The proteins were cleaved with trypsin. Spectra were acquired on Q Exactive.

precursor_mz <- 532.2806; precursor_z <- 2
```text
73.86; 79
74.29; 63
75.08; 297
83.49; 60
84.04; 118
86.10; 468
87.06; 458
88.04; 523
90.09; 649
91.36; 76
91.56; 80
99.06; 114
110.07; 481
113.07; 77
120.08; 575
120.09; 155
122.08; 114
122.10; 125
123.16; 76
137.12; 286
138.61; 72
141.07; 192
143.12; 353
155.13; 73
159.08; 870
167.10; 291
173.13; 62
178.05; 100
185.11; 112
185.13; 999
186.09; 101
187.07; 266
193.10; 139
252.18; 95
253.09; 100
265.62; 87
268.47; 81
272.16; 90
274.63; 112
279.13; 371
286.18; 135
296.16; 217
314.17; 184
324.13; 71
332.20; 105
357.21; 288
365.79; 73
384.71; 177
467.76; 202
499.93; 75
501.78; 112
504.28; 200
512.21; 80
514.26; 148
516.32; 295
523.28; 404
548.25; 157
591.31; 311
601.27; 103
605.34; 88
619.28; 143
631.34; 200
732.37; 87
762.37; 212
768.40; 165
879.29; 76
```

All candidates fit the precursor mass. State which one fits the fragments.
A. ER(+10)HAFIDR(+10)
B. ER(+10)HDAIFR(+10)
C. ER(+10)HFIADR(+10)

Candidate B: ER(+10)HDAIFR(+10).

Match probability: 99%
Ion assignments:
185.13: y1+ +R(+10)
332.20: y2+ +F
516.32: y4+ +AI
631.34: y5+ +D
768.40: y6+ +H
384.71: y6++
467.76: y7++ +R(+10)
296.16: b2+ +ER(+10)
548.25: b4+ +HD
274.63: b4++
619.28: b5+ +A
732.37: b6+ +I
279.13: b2-NH3+
265.62: b4-H2O++
601.27: b5-H2O+
523.28: precursor-H2O++
324.13: int HDA
84.04: imm E-H2O
86.10: imm L/I
88.04: imm D
110.07: imm H
120.08: imm F